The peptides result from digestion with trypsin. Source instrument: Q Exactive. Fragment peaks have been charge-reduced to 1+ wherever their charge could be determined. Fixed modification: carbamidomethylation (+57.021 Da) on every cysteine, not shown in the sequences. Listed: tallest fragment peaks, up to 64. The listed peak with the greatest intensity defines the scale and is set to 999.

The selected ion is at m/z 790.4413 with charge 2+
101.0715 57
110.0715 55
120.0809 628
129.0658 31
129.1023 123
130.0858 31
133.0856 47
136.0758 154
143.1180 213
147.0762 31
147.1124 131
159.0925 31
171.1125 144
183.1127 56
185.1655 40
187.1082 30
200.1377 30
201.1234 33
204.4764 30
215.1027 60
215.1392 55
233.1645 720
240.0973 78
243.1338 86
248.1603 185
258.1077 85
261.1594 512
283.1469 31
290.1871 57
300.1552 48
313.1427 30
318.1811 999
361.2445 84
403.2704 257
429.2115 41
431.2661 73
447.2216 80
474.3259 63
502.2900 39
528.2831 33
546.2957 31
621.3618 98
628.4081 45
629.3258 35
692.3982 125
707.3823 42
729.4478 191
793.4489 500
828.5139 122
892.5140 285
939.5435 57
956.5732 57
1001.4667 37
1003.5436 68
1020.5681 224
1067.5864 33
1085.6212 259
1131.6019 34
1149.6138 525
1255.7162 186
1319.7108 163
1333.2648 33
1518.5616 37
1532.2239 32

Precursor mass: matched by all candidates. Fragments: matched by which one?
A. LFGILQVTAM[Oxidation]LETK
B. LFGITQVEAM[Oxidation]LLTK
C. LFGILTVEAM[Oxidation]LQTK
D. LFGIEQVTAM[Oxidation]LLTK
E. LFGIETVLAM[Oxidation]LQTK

Candidate D. b and y ion matches: 7 for A, 11 for B, 8 for C, 14 for D and 9 for E.

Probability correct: 0.99
Labelled peaks: 318.1811 = b3, 233.1645 = a2, 120.0809 = imm(F), 1149.6138 = y10, 261.1594 = b2, 793.4489 = y7, 892.5140 = y8, 1085.6212 = y10-CH4SO, 403.2704 = a4, 1020.5681 = y9, 143.1180 = GI-CO internal, 729.4478 = y7-CH4SO, 1255.7162 = y12-CH4SO, 248.1603 = y2, 1319.7108 = y12, 171.1125 = GI internal, 147.1124 = y1, 692.3982 = y6, 129.1023 = y1-H2O, 828.5139 = y8-CH4SO, 621.3618 = y5, 243.1338 = IE internal, 258.1077 = EQ internal, 361.2445 = y3, 447.2216 = FGIE internal, 240.0973 = EQ-H2O internal, 431.2661 = b4, 1003.5436 = y9-NH3, 474.3259 = y4, 956.5732 = y9-CH4SO, 101.0715 = imm(Q), 290.1871 = a3, 183.1127 = VT-H2O internal, 215.1392 = LT internal, 300.1552 = GIE internal, 1131.6019 = y10-H2O, 201.1234 = VT internal, 130.0858 = y1-NH3